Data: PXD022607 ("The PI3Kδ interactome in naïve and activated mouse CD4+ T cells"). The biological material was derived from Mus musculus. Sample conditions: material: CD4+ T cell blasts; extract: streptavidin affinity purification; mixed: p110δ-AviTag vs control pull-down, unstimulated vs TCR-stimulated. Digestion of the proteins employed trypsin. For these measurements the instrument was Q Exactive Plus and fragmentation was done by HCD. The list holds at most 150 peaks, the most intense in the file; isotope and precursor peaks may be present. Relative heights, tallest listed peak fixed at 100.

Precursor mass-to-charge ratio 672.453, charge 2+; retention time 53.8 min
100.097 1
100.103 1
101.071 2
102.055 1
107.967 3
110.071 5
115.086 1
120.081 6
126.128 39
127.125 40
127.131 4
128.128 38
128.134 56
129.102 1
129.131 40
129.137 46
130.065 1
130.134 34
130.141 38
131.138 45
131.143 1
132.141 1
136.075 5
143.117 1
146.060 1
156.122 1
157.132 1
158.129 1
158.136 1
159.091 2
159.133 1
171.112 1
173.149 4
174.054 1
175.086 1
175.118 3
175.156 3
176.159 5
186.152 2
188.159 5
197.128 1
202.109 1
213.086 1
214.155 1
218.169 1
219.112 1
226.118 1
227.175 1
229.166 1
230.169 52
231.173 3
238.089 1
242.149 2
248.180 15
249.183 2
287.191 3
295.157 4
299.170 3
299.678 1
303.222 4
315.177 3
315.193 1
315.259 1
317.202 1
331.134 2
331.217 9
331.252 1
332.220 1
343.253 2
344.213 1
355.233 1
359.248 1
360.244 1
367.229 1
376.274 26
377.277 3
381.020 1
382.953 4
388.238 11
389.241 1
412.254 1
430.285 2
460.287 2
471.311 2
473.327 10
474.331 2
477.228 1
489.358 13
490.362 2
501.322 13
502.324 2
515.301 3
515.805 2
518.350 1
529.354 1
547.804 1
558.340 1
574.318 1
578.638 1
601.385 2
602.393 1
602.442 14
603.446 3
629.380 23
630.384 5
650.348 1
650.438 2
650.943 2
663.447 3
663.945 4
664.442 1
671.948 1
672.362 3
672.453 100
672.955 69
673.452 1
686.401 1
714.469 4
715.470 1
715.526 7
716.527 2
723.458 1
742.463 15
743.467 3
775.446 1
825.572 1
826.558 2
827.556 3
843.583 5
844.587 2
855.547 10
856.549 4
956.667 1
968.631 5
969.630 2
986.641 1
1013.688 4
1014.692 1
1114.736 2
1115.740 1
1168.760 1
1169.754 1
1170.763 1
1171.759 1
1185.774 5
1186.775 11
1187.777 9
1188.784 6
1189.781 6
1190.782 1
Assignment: (tmt)-TGIQILLK(tmt)
Certainty: 0.99
Matched intensity: 83%
Bond coverage: 7 of 7
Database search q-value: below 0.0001
Protein: Clustered mitochondria protein homolog (Cluh, Q5SW19)
Taxon: Mus musculus
Neutral mass: 1342.891 Da
Stretches of unproven order: none
Annotation: 376.274 y1+; 489.358 y2+; 602.442 y3+; 715.526 y4+; 843.583 y5+; 956.667 y6+; 1013.688 y7+; 331.217 b1+; 388.238 b2+; 501.322 b3+; 629.380 b4+; 742.463 b5+; 855.547 b6+; 968.631 b7+; 359.248 y1-NH3+; 826.558 y5-NH3+; 303.222 a1+; 360.244 a2+; 473.327 a3+; 601.385 a4+; 714.469 a5+; 827.556 a6+; 663.447 prec-H2O++; 663.945 prec-NH3++; 672.453 prec++; 143.117 internal-GI-CO; 171.112 internal-GI; 214.155 internal-IQ-CO; 227.175 internal-IL; 242.149 internal-IQ; 299.170 internal-GIQ; 355.233 internal-IQI; 412.254 internal-GIQI; 101.071 immonium Q; 230.169 intact tag; 126.128 tag reporter; 127.125 tag reporter; 127.131 tag reporter; 128.128 tag reporter; 128.134 tag reporter; 129.131 tag reporter; 129.137 tag reporter; 130.134 tag reporter; 130.141 tag reporter; 131.138 tag reporter; 131.143 tag reporter; 132.141 tag reporter M+1; 231.173 intact tag M+1; 332.220 b1+ M+1; 377.277 y1+ M+1; 389.241 b2+ M+1; 474.331 a3+ M+1; 490.362 y2+ M+1; 502.324 b3+ M+1; 602.393 a4+ M+1; 603.446 y3+ M+1; 630.384 b4+ M+1; 664.442 prec-NH3++ M+1; 672.955 prec++ M+1; 673.452 prec++ M+2; 715.470 a5+ M+1; 716.527 y4+ M+1; 743.467 b5+ M+1; 844.587 y5+ M+1; 856.549 b6+ M+1; 969.630 b7+ M+1; 1014.692 y7+ M+1